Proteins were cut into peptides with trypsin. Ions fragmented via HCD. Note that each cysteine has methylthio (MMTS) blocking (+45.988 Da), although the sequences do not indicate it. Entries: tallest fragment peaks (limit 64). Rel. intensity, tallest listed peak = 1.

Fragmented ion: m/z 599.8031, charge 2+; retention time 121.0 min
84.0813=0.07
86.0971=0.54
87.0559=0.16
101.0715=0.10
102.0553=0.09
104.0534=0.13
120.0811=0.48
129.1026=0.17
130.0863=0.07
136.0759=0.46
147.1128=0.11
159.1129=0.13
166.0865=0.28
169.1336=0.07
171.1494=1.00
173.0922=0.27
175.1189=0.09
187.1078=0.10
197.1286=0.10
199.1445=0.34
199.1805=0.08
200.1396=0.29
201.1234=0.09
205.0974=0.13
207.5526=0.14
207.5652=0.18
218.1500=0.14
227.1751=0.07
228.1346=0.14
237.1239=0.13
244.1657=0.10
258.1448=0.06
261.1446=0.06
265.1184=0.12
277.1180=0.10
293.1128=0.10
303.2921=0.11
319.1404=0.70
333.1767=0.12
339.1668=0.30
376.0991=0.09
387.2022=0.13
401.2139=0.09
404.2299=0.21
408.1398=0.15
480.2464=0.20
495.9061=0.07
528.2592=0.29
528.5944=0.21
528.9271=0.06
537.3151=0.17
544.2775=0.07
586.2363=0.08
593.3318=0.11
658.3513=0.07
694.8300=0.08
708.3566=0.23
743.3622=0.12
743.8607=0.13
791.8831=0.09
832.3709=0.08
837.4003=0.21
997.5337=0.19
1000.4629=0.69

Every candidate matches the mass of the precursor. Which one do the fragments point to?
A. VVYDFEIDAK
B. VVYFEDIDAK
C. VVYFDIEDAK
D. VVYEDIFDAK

Final answer: D, VVYEDIFDAK. b and y ions matched: 6 for A, 6 for B, 6 for C and 9 for D.

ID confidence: confident, 99%
Annotated peaks:
84.0813	immonium K-NH3
86.0971	immonium L/I
102.0553	immonium E
120.0811	immonium F
129.1026	y1-H2O
130.0863	y1-NH3
136.0759	immonium Y
147.1128	y1
171.1494	a2
199.1445	b2
200.1396	y2-H2O
201.1234	y2-NH3
218.1500	y2
265.1184	internal YE-CO
293.1128	internal YE
333.1767	y3
408.1398	internal YED
480.2464	y4
593.3318	y5
708.3566	y6
837.4003	y7
1000.4629	y8